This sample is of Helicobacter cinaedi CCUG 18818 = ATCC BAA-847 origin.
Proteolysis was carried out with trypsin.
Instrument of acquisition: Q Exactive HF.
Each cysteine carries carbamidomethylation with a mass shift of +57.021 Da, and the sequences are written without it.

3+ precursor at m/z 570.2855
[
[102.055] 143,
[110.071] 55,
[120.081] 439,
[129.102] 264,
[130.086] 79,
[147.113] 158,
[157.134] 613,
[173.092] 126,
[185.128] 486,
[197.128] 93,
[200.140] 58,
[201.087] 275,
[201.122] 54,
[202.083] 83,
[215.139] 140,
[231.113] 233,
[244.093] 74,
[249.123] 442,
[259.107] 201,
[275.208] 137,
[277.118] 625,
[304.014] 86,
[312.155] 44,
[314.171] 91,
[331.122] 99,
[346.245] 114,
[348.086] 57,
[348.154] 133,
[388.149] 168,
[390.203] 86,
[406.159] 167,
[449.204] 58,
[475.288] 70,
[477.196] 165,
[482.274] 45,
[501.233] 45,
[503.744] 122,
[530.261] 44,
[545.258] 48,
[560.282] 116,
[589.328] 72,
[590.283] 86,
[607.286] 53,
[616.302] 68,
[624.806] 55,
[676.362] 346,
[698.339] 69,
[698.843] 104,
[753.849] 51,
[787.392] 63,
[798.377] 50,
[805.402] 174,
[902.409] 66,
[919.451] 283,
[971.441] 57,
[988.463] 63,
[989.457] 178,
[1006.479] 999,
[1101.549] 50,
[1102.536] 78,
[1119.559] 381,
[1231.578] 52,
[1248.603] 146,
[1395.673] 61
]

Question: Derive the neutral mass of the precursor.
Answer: That works out to 1707.835 Da: (m/z − 1.00728) × 3.

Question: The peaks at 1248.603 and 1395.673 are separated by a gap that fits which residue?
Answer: Between the peaks lies a gap of 147.070, matching phenylalanine (F), for which the residue mass is 147.068.

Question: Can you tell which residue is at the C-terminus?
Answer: K, lysine.

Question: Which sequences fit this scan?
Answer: IAEFEISNESNEAKK
ID confidence: 0.99

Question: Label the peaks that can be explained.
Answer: {"imm E": 102.055, "imm F": 120.081, "y1-H2O": 129.102, "y1-NH3": 130.086, "y1": 147.113, "a2": 157.134, "internal AE-CO": 173.092, "b2": 185.128, "internal AK": 200.140, "internal AE": 201.087, "internal IS": 201.122, "internal SN": 202.083, "internal NE": 244.093, "internal EF-CO": 249.123, "internal EF-H2O": 259.107, "y2": 275.208, "internal EF": 277.118, "b3": 314.171, "internal SNE": 331.122, "y3": 346.245, "internal AEF": 348.154, "internal EFE-H2O": 388.149, "internal FEI": 390.203, "internal EFE": 406.159, "y4": 475.288, "internal AEFE": 477.196, "y9++": 503.744, "y10++": 560.282, "y5": 589.328, "b5": 590.283, "y11-NH3++": 616.302, "y11++": 624.806, "y6": 676.362, "y12++": 698.339, "y12++ M+1": 698.843, "y13-H2O++": 753.849, "y7-H2O": 787.392, "y14++": 798.377, "y7": 805.402, "y8-NH3": 902.409, "y8": 919.451, "y9-H2O": 988.463, "y9-NH3": 989.457, "y9": 1006.479, "y10-H2O": 1101.549, "y10-NH3": 1102.536, "y10": 1119.559, "y11-NH3": 1231.578, "y11": 1248.603, "y12": 1395.673}

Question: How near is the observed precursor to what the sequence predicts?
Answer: That is an error of +1.8 ppm, since the calculated m/z is 570.2845.

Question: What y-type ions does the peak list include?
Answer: y1, y2, y3, y4, y5, y6, y7, y8, y9, y10, y11, y12 and y14.